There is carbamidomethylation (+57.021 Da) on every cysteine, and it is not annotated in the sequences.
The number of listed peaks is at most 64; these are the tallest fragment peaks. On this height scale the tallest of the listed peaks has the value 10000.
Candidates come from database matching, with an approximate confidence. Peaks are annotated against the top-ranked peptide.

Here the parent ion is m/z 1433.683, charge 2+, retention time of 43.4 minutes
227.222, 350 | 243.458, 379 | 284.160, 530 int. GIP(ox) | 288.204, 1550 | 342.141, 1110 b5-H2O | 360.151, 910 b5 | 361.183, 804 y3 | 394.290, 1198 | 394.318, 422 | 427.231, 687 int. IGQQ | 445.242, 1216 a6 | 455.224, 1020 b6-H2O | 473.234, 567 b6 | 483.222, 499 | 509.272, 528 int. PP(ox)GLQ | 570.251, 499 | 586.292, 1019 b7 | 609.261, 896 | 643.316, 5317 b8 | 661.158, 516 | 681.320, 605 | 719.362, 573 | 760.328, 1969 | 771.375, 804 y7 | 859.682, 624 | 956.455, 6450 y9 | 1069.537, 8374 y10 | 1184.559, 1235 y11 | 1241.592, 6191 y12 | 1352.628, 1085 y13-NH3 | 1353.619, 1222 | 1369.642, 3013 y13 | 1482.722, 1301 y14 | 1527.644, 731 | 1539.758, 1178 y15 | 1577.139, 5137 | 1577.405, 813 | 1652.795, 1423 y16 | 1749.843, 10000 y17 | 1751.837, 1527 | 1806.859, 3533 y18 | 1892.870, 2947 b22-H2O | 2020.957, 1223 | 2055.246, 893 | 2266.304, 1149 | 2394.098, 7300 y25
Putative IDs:
#1 AGSSGIP(ox)GTTGASGPP(ox)GLQGDIGQQGPQGER (prob. 65%)

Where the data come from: Origin (species): Schistosoma mansoni. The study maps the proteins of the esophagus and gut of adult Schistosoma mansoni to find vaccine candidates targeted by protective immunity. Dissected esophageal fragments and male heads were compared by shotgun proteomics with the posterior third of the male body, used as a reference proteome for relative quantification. Conditions of this sample: material: esophageal fragment; time: adult, 45 days after mouse infection. Proteins were subjected to digestion with trypsin.